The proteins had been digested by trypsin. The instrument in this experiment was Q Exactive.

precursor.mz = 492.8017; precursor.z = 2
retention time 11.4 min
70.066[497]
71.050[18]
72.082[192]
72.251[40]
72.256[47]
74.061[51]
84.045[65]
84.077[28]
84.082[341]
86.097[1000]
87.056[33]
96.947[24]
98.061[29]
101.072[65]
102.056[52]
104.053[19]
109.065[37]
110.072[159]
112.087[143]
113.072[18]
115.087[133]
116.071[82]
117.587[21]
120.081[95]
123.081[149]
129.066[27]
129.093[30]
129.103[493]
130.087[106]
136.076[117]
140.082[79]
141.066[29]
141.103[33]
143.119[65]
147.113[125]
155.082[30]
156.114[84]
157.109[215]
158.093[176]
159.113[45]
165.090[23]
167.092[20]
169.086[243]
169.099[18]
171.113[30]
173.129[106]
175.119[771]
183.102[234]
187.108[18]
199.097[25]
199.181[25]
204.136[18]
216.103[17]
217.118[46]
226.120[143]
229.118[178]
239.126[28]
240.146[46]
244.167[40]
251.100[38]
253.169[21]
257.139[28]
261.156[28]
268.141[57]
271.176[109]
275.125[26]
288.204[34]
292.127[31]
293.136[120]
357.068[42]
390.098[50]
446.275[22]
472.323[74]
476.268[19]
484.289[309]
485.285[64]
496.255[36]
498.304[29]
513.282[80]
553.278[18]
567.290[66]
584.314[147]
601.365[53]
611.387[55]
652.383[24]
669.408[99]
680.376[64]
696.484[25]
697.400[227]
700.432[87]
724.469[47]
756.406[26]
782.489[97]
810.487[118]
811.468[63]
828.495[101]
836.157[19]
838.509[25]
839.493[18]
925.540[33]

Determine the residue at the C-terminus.
It is arginine (R).

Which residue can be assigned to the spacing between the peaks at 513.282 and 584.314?
Observed 71.032, residue mass 71.037, matched to alanine (A).

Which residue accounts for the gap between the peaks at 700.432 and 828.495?
The separation is 128.063, consistent with glutamine (Q) at residue mass 128.059.

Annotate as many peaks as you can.
86.097 imm L/I
175.119 y1
484.289 precursor-NH3++
697.400 b6
157.109 y1-H2O
72.082 imm V
158.093 y1-NH3
584.314 b5
112.087 imm R-NH3
810.487 b7
271.176 y2-NH3
828.495 y7
669.408 a6
782.489 a7
700.432 y6
513.282 b4
472.323 y4
567.290 b5-NH3
84.045 imm E-H2O
101.072 imm Q
680.376 b6-NH3
485.285 a4
811.468 y7-NH3
268.141 b2-NH3
601.365 y5
102.056 imm E
496.255 b4-NH3
288.204 y2
257.139 b4++

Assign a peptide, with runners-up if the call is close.
RQVEALLR [0.99]

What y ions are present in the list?
y1, y2, y4, y5, y6 and y7.

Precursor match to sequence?
Calc. m/z 492.8011, error +1.3 ppm.